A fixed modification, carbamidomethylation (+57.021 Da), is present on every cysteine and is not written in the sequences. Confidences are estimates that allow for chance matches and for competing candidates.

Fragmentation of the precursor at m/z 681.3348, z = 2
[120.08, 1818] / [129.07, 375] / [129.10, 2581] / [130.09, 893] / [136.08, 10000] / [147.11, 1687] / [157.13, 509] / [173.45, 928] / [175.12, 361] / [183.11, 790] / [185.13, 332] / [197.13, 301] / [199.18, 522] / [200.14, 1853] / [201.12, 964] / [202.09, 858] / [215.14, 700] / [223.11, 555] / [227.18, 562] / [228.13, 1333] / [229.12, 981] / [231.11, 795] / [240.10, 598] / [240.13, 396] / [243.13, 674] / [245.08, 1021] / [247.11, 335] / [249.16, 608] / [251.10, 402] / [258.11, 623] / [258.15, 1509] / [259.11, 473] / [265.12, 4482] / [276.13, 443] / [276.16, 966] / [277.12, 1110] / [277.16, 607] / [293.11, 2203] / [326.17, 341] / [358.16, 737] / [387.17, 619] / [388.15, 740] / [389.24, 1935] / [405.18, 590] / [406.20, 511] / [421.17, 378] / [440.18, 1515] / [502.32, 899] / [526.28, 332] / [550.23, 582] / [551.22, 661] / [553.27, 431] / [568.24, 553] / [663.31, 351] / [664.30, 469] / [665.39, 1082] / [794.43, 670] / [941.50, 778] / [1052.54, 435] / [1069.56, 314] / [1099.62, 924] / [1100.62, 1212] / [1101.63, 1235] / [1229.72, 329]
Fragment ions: y1 +K = 147.11; y2 +E = 276.16; y3 +L = 389.24; y4 +I = 502.32; y5 +Y = 665.39; y6 +E = 794.43; y7 +F = 941.50; y8 +Q = 1069.56; b2 +YE = 293.11; b3 +Q = 421.17; b4 +F = 568.24; y1-H2O = 129.10; y1-NH3 = 130.09; y2-H2O = 258.15; y8-NH3 = 1052.54; y8-H2O²⁺ = 526.28; b4-H2O = 550.23; b4-NH3 = 551.22; a2 = 265.12; int. IL-CO = 199.18; int. LE-CO = 215.14; int. IL = 227.18; int. EQ-H2O = 240.10; int. LE = 243.13; int. YI-CO = 249.16; int. EQ = 258.11; int. FE-H2O = 259.11; int. QF = 276.13; int. FE = 277.12; int. YI = 277.16; int. EQF-H2O = 387.17; int. EQF = 405.18; int. EYI = 406.20; int. FEY = 440.18; int. FEYI = 553.27; immonium F = 120.08; immonium Y = 136.08
Candidate: YEQFEYILEK
Confidence: 99%
Error: -0.0 ppm
Matched intensity: 70%
Cleavages seen: 8 of 9
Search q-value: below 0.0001
Protein: DNA topoisomerase 1 (topA, D5RCN1)
Protein's organism: Fusobacterium nucleatum
Order not shown by the fragments: Y1-E2

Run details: Species sampled: Fusobacterium nucleatum subsp. nucleatum ATCC 23726. Sample details: strain: ATCC 23726; material: cells; genome: NZ_CP028109.1. Proteins were subjected to digestion with trypsin. Acquisition: HCD on Orbitrap Fusion.